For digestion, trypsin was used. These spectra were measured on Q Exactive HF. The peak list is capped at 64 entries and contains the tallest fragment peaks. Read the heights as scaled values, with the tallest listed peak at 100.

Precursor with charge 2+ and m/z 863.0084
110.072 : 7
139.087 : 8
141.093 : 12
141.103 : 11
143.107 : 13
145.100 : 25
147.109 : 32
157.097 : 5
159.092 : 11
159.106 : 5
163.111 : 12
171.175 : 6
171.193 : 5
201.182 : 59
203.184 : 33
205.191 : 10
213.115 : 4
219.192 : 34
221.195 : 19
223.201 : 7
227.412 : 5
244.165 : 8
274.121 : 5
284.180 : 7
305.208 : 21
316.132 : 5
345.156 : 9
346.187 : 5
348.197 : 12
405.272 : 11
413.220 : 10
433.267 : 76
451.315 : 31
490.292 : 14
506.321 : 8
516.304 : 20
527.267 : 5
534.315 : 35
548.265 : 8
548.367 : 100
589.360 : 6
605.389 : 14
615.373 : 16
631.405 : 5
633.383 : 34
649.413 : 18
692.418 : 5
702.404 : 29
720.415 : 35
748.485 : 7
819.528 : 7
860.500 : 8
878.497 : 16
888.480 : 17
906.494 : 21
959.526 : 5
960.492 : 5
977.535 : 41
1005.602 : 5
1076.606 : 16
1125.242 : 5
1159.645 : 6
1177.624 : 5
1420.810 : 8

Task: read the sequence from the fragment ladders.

The precursor at m/z 863.0084 with charge 2+ has a neutral mass of 1724.002 Da.

y ions, from the C-terminus, starting at water plus a proton (19.018):
y1 451.315: +432.297 = K(+304.21)
y2 548.367: +97.052 = P
y3 649.413: +101.046 = T
y4 748.485: +99.072 = V
y5 819.528: +71.043 = A
y6 1005.602: +186.074 = W
How far from the last y ion to MH+? 719.41 = residues not identified by this step

b series | from N-terminus | start H+ (1.007):
b1 433.267: +432.260 = Q with the terminal +304.21
b2 534.315: +101.048 = T
b3 633.383: +99.068 = V
b4 720.415: +87.032 = S
b5 906.494: +186.079 = W
b6 977.535: +71.041 = A
b7 1076.606: +99.071 = V
From the last b ion to the whole peptide (MH+, less water): 630.39 = residues not identified by this step

Peptide matched to the spectrum: [+304.2054]-QTVSWAVTPK[+304.2054], computed mass 1724.008 Da.

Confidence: near certain, 99%
Annotated peaks: immonium W (159.092), cleaved tag (305.208), internal SWA (345.156), a1 (405.272), b1 (433.267), y1 (451.315), a2 (506.321), b2-H2O (516.304), b2 (534.315), y2 (548.367), a3 (605.389), b3-H2O (615.373), y3-H2O (631.405), b3 (633.383), y3 (649.413), a4 (692.418), b4-H2O (702.404), b4 (720.415), y4 (748.485), y5 (819.528), a5 (878.497), b5-H2O (888.480), b5 (906.494), b6-H2O (959.526), b6-NH3 (960.492), b6 (977.535), y6 (1005.602), b7 (1076.606), b8-H2O (1159.645)